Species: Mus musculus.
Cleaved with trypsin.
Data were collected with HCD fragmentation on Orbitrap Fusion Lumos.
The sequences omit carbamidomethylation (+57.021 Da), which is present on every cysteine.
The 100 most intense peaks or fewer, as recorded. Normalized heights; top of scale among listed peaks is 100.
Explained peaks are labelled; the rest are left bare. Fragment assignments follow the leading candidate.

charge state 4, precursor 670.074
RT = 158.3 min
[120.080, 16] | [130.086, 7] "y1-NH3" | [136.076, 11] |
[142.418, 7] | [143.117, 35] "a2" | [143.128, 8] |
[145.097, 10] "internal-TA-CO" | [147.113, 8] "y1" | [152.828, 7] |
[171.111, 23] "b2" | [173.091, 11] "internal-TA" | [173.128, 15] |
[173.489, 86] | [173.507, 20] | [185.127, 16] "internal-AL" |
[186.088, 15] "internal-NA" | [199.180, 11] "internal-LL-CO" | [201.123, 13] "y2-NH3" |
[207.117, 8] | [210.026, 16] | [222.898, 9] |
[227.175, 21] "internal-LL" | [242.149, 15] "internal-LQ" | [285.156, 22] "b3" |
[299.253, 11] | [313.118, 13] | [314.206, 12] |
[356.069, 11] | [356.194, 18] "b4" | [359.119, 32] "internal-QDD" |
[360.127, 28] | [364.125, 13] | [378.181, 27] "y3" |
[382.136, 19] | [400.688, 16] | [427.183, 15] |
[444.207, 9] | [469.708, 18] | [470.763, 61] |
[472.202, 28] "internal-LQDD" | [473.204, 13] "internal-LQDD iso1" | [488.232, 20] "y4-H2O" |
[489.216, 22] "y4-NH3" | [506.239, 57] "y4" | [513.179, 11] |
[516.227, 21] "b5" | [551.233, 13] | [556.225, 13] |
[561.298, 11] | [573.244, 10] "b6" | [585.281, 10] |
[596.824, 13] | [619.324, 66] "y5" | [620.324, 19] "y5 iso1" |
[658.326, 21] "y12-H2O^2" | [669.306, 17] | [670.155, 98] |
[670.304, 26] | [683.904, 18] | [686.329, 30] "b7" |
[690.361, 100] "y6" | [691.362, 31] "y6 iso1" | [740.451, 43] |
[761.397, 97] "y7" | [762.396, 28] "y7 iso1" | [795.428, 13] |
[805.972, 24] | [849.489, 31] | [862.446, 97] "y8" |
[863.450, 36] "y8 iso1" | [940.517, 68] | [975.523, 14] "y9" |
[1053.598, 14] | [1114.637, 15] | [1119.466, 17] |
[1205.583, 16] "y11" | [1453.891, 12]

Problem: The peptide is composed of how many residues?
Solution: Residue count: 25.

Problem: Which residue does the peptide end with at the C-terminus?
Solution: Lysine, written K.

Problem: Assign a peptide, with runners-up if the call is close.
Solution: AVNACGINCSALLQDDITAAIQCAK - 99%

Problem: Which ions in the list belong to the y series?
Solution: y1, y3, y4, y5, y6, y7, y8, y9 and y11.

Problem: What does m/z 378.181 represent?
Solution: m/z 378.181 is due to y3, that is, the last 3 residues (CAK), charge 1+.